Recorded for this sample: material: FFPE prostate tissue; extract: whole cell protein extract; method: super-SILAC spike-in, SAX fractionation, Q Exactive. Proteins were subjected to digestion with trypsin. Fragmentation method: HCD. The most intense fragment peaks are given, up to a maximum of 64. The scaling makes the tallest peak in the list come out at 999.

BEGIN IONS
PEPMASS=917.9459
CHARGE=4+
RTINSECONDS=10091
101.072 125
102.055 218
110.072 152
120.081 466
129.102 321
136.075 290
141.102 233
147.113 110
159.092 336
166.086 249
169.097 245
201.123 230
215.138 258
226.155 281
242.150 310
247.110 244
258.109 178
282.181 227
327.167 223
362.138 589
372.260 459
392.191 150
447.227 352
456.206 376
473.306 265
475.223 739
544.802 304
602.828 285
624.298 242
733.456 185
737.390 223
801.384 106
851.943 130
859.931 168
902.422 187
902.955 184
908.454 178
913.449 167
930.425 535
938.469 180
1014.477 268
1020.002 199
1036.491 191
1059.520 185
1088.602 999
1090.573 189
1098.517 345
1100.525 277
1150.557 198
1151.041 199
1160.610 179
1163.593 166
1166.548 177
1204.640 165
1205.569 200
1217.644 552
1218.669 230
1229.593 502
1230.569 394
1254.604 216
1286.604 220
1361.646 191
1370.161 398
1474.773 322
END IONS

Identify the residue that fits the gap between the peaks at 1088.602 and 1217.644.
That is a gap of 129.042, so it matches glutamate (E) (residue mass 129.043).

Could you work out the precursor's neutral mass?
Take the m/z, subtract 1.00728, multiply what remains by 4, and you get 3667.754 Da.

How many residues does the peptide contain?
Residue count: 33.

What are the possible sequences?
1. VM(ox)DLPTQEPALGTTC(cam)YASGWGSIEPEEFLTPKK: 99%

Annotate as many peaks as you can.
101.072 = immonium Q | 102.055 = immonium E | 120.081 = immonium F | 129.102 = y1-H2O | 136.075 = immonium Y | 141.102 = internal PA-CO | 147.113 = y1 | 159.092 = immonium W | 169.097 = internal PA | 201.123 = internal SI | 215.138 = internal LT | 226.155 = internal PK | 242.150 = internal ALG | 247.110 = b2 | 258.109 = internal QE | 282.181 = internal PAL | 327.167 = internal PTQ | 362.138 = b3 | 372.260 = y3 | 447.227 = a4 | 456.206 = internal PTQE | 473.306 = y4 | 475.223 = b4 | 544.802 = y9^2 | 624.298 = internal PTQEPA | 733.456 = y6 | 801.384 = b7 | 902.422 = a8 | 902.955 = y16^2 | 913.449 = prec-H2O^4 | 930.425 = b8 | 938.469 = y17^2 | 1020.002 = y18^2 | 1088.602 = y9 | 1098.517 = b10 | 1150.557 = y20^2 | 1217.644 = y10 | 1229.593 = y22^2 | 1361.646 = y25-NH3^2 | 1370.161 = y25^2 | 1474.773 = y13

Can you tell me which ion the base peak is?
The peak at m/z 1088.602 is assigned to y9, which represents the last 9 residues (PEEFLTPKK), charge 1+.

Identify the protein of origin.
Prostate-specific antigen (KLK3, P07288), residues 138 to 170.